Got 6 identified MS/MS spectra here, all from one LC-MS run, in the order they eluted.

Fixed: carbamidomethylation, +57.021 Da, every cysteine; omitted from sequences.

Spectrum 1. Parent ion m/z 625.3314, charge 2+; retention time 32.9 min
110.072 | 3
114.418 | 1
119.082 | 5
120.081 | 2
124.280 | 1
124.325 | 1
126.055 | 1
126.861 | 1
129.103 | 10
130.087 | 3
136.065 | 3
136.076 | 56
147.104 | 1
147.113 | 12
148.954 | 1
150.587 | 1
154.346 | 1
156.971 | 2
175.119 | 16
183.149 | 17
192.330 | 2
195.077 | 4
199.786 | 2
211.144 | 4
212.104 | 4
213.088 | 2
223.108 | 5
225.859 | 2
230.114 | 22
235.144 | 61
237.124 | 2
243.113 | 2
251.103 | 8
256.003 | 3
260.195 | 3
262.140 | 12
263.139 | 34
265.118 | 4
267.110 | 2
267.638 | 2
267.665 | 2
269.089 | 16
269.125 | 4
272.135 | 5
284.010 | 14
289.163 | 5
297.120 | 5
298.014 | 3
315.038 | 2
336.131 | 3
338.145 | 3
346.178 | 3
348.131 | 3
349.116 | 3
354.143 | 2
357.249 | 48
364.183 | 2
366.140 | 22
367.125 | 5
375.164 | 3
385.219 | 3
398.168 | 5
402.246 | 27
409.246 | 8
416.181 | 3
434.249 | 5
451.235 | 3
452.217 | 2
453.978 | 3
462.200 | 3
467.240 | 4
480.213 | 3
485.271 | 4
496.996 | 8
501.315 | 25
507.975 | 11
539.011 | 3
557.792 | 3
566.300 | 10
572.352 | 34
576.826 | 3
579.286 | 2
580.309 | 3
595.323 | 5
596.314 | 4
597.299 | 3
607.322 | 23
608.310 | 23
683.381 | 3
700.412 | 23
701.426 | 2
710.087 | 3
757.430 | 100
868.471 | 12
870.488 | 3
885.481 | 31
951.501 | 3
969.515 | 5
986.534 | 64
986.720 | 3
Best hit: VYTQGQAVLNR selected as M+1, probability 90%
Formula: C54H89N17O17 | Cleavages seen: 9 of 10 | Order not shown by the fragments: V1-Y2
Assignments: 136.076 = immonium Y, 175.119 = y1, 212.104 = internal-TQ-H2O, 230.114 = internal-TQ, 235.144 = a2, 237.124 = internal-YT-CO, 263.139 = b2, 265.118 = internal-YT, 272.135 = y2-NH3, 289.163 = y2, 346.178 = b3-H2O, 364.183 = b3, 385.219 = y3-NH3, 402.246 = y3, 501.315 = y4, 566.300 = y10-H2O²⁺, 572.352 = y5, 683.381 = y6-NH3, 700.412 = y6, 757.430 = y7, 868.471 = y8-NH3, 885.481 = y8, 969.515 = y9-NH3, 986.534 = y9

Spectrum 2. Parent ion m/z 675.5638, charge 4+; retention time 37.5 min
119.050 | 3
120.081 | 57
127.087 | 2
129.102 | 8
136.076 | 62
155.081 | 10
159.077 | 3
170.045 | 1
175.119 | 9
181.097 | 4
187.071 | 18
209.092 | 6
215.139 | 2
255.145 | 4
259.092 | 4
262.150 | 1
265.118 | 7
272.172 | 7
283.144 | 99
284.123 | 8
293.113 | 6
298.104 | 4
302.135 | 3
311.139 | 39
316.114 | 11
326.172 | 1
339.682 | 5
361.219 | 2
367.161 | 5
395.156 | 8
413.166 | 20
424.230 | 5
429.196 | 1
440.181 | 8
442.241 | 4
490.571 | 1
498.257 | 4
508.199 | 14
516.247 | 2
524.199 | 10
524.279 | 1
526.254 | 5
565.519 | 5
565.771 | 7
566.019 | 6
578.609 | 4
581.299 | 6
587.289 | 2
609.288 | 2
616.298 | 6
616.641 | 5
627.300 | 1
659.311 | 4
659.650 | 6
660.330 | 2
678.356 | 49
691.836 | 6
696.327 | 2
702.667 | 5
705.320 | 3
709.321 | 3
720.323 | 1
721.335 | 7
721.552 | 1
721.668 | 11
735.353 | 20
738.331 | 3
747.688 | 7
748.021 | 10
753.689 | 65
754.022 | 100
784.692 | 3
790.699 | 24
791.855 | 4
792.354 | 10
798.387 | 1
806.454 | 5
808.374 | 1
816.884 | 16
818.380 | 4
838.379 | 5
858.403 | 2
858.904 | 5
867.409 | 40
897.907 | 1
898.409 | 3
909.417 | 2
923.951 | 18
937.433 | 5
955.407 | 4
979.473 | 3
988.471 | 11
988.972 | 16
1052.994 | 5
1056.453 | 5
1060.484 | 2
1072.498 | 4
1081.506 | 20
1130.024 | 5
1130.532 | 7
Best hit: FYEPGEEITYSCKPGYVSRGGM[Oxidation]R, probability 90%
Formula: C118H175N31O38S2 | Cleavages seen: 7 of 22 | Order not shown by the fragments: F1-Y2, I8-M22
Assignments: 120.081 = immonium F, 127.087 = internal-PG-CO, 136.076 = immonium Y, 155.081 = internal-PG, 159.077 = internal-GE-CO, 175.119 = y1, 187.071 = internal-GE, 215.139 = internal-IT, 259.092 = internal-EE, 265.118 = internal-TY, 283.144 = a2, 284.123 = internal-EPG, 293.113 = internal-YE, 298.104 = internal-GEE-H2O, 311.139 = b2, 316.114 = internal-GEE, 413.166 = internal-EPGE, 429.196 = internal-GEEI, 440.181 = b3, 526.254 = internal-PGEEI, 565.771 = y20⁴⁺, 566.019 = y20⁴⁺ 13C, 616.641 = y16³⁺, 627.300 = internal-PGEEIT, 659.650 = y17³⁺, 702.667 = y18³⁺, 721.668 = y19³⁺, 754.022 = y20³⁺, 808.374 = y14-H2O²⁺, 858.904 = y15-H2O²⁺, 988.972 = y17²⁺, 1130.532 = y20²⁺

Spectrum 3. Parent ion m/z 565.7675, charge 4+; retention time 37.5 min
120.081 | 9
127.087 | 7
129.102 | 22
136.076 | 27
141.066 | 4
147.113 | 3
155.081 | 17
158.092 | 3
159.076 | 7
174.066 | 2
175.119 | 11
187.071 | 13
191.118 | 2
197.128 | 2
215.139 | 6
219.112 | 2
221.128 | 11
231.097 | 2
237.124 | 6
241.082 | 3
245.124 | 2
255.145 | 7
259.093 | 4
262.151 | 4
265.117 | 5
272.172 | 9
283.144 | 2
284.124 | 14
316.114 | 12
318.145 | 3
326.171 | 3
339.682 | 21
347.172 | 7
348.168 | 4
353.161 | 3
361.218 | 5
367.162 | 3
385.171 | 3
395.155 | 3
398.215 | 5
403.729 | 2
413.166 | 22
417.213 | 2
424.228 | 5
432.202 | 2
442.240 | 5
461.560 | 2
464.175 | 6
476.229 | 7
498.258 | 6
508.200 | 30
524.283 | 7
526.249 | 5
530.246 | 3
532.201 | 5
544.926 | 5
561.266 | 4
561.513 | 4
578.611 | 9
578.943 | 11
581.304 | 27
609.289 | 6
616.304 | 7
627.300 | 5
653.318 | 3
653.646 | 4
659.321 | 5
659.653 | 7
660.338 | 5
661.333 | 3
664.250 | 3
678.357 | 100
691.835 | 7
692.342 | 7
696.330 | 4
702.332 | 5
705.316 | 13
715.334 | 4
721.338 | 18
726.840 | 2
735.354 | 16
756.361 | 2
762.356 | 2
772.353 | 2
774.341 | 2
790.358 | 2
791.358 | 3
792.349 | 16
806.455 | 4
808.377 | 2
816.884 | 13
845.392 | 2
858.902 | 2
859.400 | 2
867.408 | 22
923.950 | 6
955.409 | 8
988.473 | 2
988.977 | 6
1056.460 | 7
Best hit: PGEEITYSCKPGYVSRGGM[Oxidation]R, probability 90%
Formula: C95H150N28O32S2 | Cleavages seen: 9 of 19 | Order not shown by the fragments: P1-G2, C9-V14, S15-M19
Assignments: 127.087 = a2, 136.076 = immonium Y, 155.081 = b2, 158.092 = y1-NH3, 175.119 = y1, 284.124 = b3, 316.114 = internal-GEE, 318.145 = internal-PGY, 385.171 = a4, 395.155 = b4-H2O, 413.166 = b4, 417.213 = internal-PGYV, 498.258 = a5, 526.249 = b5, 561.266 = p-H2O⁴⁺, 561.513 = p-NH3⁴⁺, 578.943 = y15³⁺, 609.289 = b6-H2O, 627.300 = b6, 659.653 = y17³⁺, 660.338 = y12-CH4SO²⁺, 692.342 = y12²⁺, 726.840 = y13-H2O²⁺, 772.353 = b7-H2O, 790.358 = b7, 791.358 = b14²⁺, 808.377 = y14-H2O²⁺, 858.902 = y15-H2O²⁺, 859.400 = b8-H2O, 988.977 = y17²⁺

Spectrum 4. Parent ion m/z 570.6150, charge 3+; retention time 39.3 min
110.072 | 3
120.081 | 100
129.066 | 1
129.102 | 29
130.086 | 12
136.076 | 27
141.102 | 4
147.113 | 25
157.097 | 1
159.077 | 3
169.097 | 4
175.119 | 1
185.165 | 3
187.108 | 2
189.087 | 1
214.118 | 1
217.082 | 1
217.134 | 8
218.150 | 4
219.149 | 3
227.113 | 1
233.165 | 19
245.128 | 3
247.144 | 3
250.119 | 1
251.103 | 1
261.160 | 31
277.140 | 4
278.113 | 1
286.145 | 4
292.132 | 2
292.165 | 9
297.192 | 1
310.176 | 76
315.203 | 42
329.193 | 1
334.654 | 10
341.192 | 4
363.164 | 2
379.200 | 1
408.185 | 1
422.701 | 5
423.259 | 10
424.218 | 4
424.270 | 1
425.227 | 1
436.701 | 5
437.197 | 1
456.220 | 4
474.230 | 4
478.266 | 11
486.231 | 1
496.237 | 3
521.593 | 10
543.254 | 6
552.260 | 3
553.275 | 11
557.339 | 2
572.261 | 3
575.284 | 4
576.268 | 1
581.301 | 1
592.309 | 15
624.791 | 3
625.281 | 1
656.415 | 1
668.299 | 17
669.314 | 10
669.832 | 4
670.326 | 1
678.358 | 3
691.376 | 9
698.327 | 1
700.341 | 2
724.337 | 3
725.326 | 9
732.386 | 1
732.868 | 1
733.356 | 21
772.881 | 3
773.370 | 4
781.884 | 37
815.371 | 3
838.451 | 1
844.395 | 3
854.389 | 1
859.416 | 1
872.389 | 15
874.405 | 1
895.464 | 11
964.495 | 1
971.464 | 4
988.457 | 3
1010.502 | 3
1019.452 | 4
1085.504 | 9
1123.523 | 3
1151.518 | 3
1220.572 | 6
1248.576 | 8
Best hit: FPSRPDN[Deamidated]GFVNYPAK, probability 99%
Formula: C79H112N20O23 | Cleavages seen: 11 of 14 | Order not shown by the fragments: S3-D6
Assignments: 120.081 = immonium F, 129.102 = y1-H2O, 130.086 = y1-NH3, 136.076 = immonium Y, 141.102 = internal-PA-CO, 147.113 = y1, 169.097 = internal-PA, 214.118 = internal-VN, 217.134 = a2, 218.150 = y2, 219.149 = internal-FV-CO, 245.128 = b2, 247.144 = internal-FV, 250.119 = internal-NY-CO, 278.113 = internal-NY, 297.192 = y3-H2O, 315.203 = y3, 341.192 = internal-PSR, 408.185 = b7²⁺, 436.701 = b8²⁺, 456.220 = internal-SRPD, 478.266 = y4, 521.593 = y14³⁺, 553.275 = internal-PSRPD, 575.284 = y5-NH3, 592.309 = y5, 668.299 = internal-PSRPDN[Deamidated], 691.376 = y6, 700.341 = b6, 733.356 = y13²⁺, 772.881 = y14-H2O²⁺, 781.884 = y14²⁺, 815.371 = b7, 838.451 = y7, 844.395 = a8, 872.389 = b8, 895.464 = y8, 1010.502 = y9, 1019.452 = b9

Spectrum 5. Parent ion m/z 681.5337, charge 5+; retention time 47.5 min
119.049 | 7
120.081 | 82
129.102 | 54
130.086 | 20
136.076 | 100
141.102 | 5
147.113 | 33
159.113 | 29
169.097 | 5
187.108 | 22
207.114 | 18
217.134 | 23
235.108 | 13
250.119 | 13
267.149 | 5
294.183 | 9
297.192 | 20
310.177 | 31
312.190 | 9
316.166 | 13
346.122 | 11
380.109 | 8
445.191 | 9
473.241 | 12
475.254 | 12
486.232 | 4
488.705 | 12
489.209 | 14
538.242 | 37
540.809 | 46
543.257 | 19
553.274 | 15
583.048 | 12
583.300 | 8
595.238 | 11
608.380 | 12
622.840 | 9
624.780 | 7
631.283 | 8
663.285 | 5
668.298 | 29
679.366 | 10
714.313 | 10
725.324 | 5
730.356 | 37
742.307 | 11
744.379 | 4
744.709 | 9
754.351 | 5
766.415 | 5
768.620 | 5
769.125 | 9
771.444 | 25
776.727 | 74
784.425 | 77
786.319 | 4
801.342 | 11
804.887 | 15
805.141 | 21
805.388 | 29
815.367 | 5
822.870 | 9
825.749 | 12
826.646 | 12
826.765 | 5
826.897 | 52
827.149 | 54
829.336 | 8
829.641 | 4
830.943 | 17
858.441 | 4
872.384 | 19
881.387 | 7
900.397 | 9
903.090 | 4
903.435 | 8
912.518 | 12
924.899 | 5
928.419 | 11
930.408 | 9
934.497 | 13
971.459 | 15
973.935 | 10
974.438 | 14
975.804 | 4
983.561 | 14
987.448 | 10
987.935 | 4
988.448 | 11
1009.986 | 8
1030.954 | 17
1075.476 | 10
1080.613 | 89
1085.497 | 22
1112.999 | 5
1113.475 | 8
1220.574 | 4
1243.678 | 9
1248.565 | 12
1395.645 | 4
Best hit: CREVKCPFPSRPDNGFVNYPAKPTLYYK, probability 90%
Formula: C155H231N41O42S2 | Cleavages seen: 10 of 27 | Order not shown by the fragments: C1-N14, G15-V17, P23-L25
Assignments: 120.081 = immonium F, 129.102 = y1-H2O, 130.086 = y1-NH3, 136.076 = immonium Y, 147.113 = y1, 294.183 = internal-PTL-H2O, 297.192 = internal-PAK, 310.177 = y2, 312.190 = internal-PTL, 473.241 = y3, 475.254 = internal-PTLY, 540.809 = y9²⁺, 553.274 = internal-PSRPD, 608.380 = internal-PAKPTL, 679.366 = y11²⁺, 766.415 = y6-H2O, 784.425 = y6, 815.367 = b6-H2O, 830.943 = y14²⁺, 912.518 = y7, 983.561 = y8, 1080.613 = y9, 1243.678 = y10

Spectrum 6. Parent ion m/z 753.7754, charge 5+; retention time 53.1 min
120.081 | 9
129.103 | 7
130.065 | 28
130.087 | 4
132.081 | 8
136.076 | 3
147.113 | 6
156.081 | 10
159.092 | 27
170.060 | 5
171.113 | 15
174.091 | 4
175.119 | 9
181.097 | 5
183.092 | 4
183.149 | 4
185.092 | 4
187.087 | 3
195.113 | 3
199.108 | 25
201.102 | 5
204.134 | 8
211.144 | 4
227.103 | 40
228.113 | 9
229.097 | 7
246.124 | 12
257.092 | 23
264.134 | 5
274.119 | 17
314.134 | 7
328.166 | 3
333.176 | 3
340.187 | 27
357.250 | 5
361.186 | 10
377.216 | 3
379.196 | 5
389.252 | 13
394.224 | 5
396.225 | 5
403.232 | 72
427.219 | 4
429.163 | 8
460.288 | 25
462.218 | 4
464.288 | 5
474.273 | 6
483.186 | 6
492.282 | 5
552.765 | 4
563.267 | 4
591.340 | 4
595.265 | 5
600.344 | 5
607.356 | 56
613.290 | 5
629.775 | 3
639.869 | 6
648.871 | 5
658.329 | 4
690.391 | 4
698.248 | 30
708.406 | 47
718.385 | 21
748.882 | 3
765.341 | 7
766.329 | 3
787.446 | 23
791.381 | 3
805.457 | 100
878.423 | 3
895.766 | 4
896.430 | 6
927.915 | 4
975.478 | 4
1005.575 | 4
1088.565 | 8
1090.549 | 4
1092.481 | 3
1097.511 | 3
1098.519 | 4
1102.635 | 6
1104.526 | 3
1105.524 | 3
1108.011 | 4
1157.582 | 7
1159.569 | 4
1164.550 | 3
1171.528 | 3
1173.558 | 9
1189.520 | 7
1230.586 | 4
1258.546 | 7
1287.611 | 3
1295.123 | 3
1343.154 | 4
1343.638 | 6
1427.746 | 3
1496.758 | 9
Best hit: [Acetyl]-AKCTEEGKWSPELPVCAPIICPPPSIPTFATLR, probability 90%
Formula: C169H266N42O49S3 | Cleavages seen: 11 of 32 | Order not shown by the fragments: A1-I19, I20-C21, S25-I26, T31-L32
Assignments: 120.081 = immonium F, 159.092 = immonium W, 171.113 = internal-PT-CO, 175.119 = y1, 181.097 = internal-PT-H2O, 183.149 = internal-LP-CO, 185.092 = internal-SP, 195.113 = internal-PP, 199.108 = internal-PT, 211.144 = internal-LP, 227.103 = internal-PE, 246.124 = internal-WS-CO, 274.119 = internal-WS, 314.134 = internal-SPE, 340.187 = internal-PEL, 379.196 = internal-PPPS, 389.252 = y3, 394.224 = y7-H2O²⁺, 403.232 = y7²⁺, 427.219 = internal-SPEL, 460.288 = y4, 492.282 = internal-PPPSI, 591.340 = y11-H2O²⁺, 600.344 = y11²⁺, 607.356 = y5, 639.869 = y12-H2O²⁺, 648.871 = y12²⁺, 690.391 = y6-H2O, 708.406 = y6, 787.446 = y7-H2O, 805.457 = y7, 1005.575 = y9, 1098.519 = b19²⁺, 1102.635 = y10

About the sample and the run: organism=Homo sapiens. Precursors were fragmented using HCD.